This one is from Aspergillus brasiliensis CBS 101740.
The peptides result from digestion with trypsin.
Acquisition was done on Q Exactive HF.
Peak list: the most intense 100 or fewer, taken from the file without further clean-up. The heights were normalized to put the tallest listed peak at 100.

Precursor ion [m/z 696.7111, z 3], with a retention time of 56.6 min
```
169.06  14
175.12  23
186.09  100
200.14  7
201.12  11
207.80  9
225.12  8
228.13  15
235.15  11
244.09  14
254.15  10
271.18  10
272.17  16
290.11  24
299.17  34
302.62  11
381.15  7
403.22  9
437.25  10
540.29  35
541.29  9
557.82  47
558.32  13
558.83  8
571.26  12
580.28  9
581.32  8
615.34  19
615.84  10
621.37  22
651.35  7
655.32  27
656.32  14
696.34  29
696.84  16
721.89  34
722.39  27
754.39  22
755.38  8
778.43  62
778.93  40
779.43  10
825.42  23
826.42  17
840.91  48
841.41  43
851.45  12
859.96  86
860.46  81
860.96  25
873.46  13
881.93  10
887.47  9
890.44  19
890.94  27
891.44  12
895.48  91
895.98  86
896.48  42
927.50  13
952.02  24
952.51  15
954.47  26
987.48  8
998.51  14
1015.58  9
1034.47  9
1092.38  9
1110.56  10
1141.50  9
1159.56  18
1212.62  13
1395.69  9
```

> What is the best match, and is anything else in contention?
{"ANIAYLNVDVAASGTSLRPR": 0.99}

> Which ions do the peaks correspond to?
y1 (175.12) | y2 (272.17) | y8(2+) (437.25) | y11(2+) (557.82) | y12(2+) (615.34) | y14(2+) (721.89) | y15(2+) (778.43) | y16(2+) (859.96) | y17(2+) (895.48) | y18(2+) (952.02) | b2 (186.09) | b3 (299.17) | y9-NH3 (927.50) | y12-NH3 (1212.62) | y16-NH3(2+) (851.45) | b2-NH3 (169.06) | a3 (271.18) | NI-CO internal (200.14) | SL internal (201.12) | NI internal (228.13) | y11(2+) isotope (558.32) | y11(2+) 2nd isotope (558.83) | y12(2+) isotope (615.84) | y14(2+) isotope (722.39) | y15(2+) isotope (778.93) | y15(2+) 2nd isotope (779.43) | y16(2+) isotope (860.46) | y16(2+) 2nd isotope (860.96) | y17(2+) isotope (895.98) | y18(2+) isotope (952.51)